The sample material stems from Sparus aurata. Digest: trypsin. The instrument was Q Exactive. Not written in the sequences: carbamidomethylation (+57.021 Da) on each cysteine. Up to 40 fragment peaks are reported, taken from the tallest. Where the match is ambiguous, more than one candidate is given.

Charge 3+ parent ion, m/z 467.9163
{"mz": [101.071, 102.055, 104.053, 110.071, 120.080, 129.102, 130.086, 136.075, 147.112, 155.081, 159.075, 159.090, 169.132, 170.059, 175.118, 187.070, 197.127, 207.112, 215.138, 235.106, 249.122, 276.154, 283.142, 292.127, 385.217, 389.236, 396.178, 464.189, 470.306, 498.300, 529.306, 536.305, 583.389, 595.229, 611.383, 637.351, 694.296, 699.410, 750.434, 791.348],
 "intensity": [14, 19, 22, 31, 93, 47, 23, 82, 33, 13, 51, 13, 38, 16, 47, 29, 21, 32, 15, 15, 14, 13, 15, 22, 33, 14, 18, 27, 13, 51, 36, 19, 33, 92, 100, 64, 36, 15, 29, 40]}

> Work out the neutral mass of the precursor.
1400.727 Da, found by subtracting 1.00728 from the m/z and multiplying the difference by 3.

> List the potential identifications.
IRDLLPVMCER
Est. probability: 0.99

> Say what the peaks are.
- Imm-E, 102.055
- Imm-M, 104.053
- y1, 175.118
- b3, 385.217
- y6^2, 396.178
- y3, 464.189
- a4, 470.306
- b4, 498.300
- a5, 583.389
- y4, 595.229
- b5, 611.383
- y5, 694.296
- y6, 791.348